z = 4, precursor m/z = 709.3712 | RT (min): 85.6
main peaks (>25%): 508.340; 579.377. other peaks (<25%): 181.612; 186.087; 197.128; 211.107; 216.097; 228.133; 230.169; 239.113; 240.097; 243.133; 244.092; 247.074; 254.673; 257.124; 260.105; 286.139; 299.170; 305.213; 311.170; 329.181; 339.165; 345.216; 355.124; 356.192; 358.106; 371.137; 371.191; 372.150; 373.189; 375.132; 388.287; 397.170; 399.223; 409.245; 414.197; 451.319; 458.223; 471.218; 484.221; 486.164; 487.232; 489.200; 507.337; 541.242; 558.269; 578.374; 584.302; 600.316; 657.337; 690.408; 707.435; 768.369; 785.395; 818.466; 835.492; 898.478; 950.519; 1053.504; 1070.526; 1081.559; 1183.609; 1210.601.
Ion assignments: 451.319 y1 +K[+304.2071], 508.340 y2 +G, 254.673 y2^2, 579.377 y3 +A, 707.435 y4 +Q, 835.492 y5 +Q, 950.519 y6 +D, 1081.559 y7 +M, 1210.601 y8 +E, 228.133 b2 +VQ, 356.192 b3 +Q, 487.232 b4 +M, 600.316 b5 +I, 657.337 b6 +G, 785.395 b7 +Q, 898.478 b8 +I, 1070.526 b10 +DG, 1183.609 b11 +L, 690.408 y4-NH3, 818.466 y5-NH3, 211.107 b2-NH3, 339.165 b3-NH3, 768.369 b7-NH3, 1053.504 b10-NH3, 186.087 int GQ, 216.097 int SQ, 243.133 int LE, 244.092 int DQ, 247.074 int MD, 257.124 int QQ, 260.105 int QM, 286.139 int IDG, 299.170 int IGQ, 311.170 int ISQ-H2O, 329.181 int ISQ, 371.191 int QLE, 372.150 int DQQ, 373.189 int QMI, 375.132 int MDQ, 399.223 int IDGL, 414.197 int GQID, 458.223 int SQLE, 489.200 int LEMD, 305.213 cleaved tag
Interpretation: VQQMIGQIDGLISQLEMDQQAGK[+304.2071]
Reliability: near certain, 99%
Mods: a TMTpro tag on K23
Elemental formula: C114[13C]7H205N31[15N]2O40S2
Monoisotopic mass: 2833.4639 Da
Precursor error: -2.9 ppm
Explained intensity: 85%
Bonds covered: 17 of 22
Organism: Homo sapiens
Residues whose order the peaks leave open: V1-Q2, D9-G10, I12-L15

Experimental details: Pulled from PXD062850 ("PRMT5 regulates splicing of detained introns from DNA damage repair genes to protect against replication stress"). The sample comes from Homo sapiens. Protease: trypsin. Precursors were fragmented using HCD; instrument: Orbitrap Eclipse.